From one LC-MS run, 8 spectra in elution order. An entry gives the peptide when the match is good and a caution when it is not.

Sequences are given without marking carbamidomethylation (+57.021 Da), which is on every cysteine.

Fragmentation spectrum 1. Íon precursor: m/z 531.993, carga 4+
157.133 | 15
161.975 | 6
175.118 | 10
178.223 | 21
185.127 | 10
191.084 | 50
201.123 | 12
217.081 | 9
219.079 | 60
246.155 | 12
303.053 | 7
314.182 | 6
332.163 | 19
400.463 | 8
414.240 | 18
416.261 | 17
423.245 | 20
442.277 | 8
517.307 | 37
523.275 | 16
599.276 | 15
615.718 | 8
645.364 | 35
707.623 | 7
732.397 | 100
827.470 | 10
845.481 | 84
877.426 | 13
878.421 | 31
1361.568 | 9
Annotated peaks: no ion series assigned
Assignment: no peptide assigned
Precursor neutral mass: 2123.943 Da
Seems to contain ions of: SMLSQTAVAR (2+, m/z 532.28): 175.12 y1; 219.08 b2; 246.16 y2; 332.16 b3; 416.26 y4; 517.31 y5; 645.36 y6; 732.40 y7; 845.48 y8

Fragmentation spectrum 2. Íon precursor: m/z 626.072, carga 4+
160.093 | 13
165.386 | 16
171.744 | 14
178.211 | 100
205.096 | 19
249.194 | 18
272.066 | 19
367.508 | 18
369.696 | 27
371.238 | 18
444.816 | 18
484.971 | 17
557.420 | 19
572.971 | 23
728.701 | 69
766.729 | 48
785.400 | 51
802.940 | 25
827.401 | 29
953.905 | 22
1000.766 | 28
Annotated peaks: 371.24 y3; 369.70 y6^2; 802.94 y15^2; 728.70 y20^3; 785.40 y22^3; 205.10 b2
Assignment: FGLGYTEEPKAEVTLAGHTEPVR
Estimated probability: 0.85
Other possibilities: none of these 0.15
Explained intensity: 34%; Backbone bonds with an ion: 6 of 22; Precursor neutral mass: 2500.259 Da

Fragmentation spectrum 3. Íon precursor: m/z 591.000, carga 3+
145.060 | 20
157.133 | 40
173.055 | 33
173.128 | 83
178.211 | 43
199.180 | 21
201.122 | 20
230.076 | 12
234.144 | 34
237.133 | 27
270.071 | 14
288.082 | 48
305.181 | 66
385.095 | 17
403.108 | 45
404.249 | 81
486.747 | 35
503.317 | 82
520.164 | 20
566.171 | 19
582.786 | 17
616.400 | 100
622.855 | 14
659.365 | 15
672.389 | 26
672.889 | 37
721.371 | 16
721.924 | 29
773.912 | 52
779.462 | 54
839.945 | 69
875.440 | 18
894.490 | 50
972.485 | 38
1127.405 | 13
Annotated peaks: 622.86 y11^2; 672.39 y12^2; 721.92 y13^2; 230.08 b2; 672.89 y12^2+i
Assignment: DNVVVAQNLTVSSLRR
Estimated probability: 0.85
Other possibilities: none of these 0.15
Explained intensity: 9%; Backbone bonds with an ion: 4 of 15; Precursor neutral mass: 1769.978 Da
Looks chimeric with: DGDDYLVVASK (2+, m/z 591.29): 173.06 b2; 234.14 y2; 288.08 b3; 305.18 y3; 403.11 b4; 404.25 y4; 503.32 y5; 566.17 b5; 616.40 y6; 779.46 y7; 894.49 y8

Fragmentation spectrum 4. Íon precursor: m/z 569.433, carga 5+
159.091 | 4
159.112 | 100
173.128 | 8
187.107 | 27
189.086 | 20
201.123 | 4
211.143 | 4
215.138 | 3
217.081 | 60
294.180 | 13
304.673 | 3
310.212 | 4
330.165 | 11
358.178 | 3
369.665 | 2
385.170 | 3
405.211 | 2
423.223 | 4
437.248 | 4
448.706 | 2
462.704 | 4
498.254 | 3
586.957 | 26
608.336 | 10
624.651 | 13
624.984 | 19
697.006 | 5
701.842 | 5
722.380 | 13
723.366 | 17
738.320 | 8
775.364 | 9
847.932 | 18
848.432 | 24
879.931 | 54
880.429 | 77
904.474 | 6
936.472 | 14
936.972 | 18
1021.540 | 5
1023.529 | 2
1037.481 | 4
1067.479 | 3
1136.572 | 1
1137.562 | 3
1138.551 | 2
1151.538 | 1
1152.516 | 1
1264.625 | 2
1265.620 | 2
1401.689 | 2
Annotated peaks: no ion series assigned
Assignment: not identified
Precursor neutral mass: 2842.129 Da
Seems to contain ions of: SVSELPIM(ox)HQDWLNGKEFK (4+, m/z 569.29): 187.11 b2; 294.18 y2; 423.22 y3; 608.34 y5; 722.38 y6; 1021.54 y8; 1136.57 y9; 1138.55 b10; 1264.63 y10; 1401.69 y11

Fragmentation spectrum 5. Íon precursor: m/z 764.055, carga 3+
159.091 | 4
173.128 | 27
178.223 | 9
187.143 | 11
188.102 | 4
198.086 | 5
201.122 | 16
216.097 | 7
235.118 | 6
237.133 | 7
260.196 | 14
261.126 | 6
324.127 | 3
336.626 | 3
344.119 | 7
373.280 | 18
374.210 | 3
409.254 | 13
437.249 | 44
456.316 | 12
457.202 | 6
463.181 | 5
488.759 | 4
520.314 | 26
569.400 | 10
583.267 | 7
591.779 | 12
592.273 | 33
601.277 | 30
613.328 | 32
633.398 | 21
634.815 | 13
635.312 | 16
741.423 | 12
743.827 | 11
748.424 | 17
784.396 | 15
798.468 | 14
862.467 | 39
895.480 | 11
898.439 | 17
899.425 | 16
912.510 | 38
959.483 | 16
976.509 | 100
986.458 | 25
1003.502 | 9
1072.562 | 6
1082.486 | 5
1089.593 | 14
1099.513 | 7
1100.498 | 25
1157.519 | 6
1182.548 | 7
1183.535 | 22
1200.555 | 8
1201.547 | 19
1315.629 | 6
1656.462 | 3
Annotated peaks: no ion series assigned
Assignment: no peptide assigned
Precursor neutral mass: 2289.143 Da

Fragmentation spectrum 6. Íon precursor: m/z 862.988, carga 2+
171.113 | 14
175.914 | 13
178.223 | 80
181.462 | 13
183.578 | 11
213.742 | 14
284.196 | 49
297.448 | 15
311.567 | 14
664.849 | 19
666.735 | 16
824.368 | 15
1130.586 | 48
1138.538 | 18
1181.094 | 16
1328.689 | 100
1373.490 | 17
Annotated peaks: 1130.59 y11; 1328.69 y13; 664.85 y13^2; 171.11 b2; 284.20 b3
Assignment: LGILPTPTGFTNGAIPR
Estimated probability: 0.90
Explained intensity: 49%; Backbone bonds with an ion: 4 of 16; Precursor neutral mass: 1723.961 Da

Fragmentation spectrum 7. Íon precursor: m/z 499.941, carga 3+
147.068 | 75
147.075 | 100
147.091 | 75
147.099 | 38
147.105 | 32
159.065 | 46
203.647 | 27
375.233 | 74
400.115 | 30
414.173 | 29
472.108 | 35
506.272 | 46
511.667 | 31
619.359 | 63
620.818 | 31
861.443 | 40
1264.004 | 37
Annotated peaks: 375.23 y3; 506.27 y4; 619.36 y5; 861.44 b8-H2O
Assignment: EATIHDIVLMLSR
Estimated probability: 0.90
Explained intensity: 28%; Backbone bonds with an ion: 3 of 12; Precursor neutral mass: 1496.801 Da

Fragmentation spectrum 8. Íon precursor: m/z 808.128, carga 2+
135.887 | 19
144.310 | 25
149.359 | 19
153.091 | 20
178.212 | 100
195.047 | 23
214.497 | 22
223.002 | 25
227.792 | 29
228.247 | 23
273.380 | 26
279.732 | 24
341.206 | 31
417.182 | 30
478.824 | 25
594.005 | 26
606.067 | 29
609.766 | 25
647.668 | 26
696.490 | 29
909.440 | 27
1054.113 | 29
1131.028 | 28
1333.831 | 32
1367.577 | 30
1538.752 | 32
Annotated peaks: no ion series assigned
Assignment: unidentified
Precursor neutral mass: 1614.241 Da

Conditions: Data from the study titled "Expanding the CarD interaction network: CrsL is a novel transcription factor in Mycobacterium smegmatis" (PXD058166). Taxon: Mycolicibacterium smegmatis. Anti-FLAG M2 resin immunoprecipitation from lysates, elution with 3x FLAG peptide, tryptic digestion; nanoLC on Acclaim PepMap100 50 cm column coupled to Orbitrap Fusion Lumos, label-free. Experimental condition: material: cells; genotype: wild type (untagged); time: stationary phase (24 h); medium: Middlebrook 7H9 with 0.2% glycerol and 0.05% Tween 80; extract: anti-FLAG immunoprecipitation eluate. Enzyme: trypsin. Instrument: Orbitrap Fusion Lumos, HCD.